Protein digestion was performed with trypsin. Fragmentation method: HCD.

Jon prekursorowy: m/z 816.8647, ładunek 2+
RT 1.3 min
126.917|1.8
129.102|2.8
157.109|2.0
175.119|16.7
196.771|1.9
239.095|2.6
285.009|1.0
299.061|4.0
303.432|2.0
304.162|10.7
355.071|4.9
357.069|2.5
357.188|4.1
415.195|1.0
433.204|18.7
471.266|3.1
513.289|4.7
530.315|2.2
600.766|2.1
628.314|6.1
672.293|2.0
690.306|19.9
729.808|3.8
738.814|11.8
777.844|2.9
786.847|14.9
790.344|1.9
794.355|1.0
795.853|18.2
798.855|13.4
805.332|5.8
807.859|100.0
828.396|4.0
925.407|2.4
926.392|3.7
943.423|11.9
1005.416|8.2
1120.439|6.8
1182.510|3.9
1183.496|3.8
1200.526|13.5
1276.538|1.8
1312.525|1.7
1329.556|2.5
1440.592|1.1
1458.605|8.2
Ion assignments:
- 175.119: y1 +R
- 304.162: y2 +E
- 433.204: y3 +E
- 690.306: y6 +AAD
- 805.332: y7 +D
- 1005.416: y9 +AE
- 1120.439: y10 +D
- 1276.538: y11 +R
- 738.814: y13^2 +AE
- 357.188: b3 +RAE
- 513.289: b4 +R
- 628.314: b5 +D
- 828.396: b7 +AE
- 943.423: b8 +D
- 1200.526: b11 +AAD
- 600.766: b11^2
- 1329.556: b12 +E
- 1458.605: b13 +E
- 729.808: b13^2
- 157.109: y1-H2O
- 415.195: y3-H2O
- 672.293: y6-H2O
- 925.407: b8-H2O
- 926.392: b8-NH3
- 1182.510: b11-H2O
- 1183.496: b11-NH3
- 1440.592: b13-H2O
- 807.859: parent-H2O^2
Best candidate: RAERDAEDAADEER - confident, 99%
Calculated mass: 1631.7136 Da
Error: +0.8 ppm
Bond coverage: 9 of 13
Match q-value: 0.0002
Residues the ladder does not order: A2-E3, A6-E7, A9-D11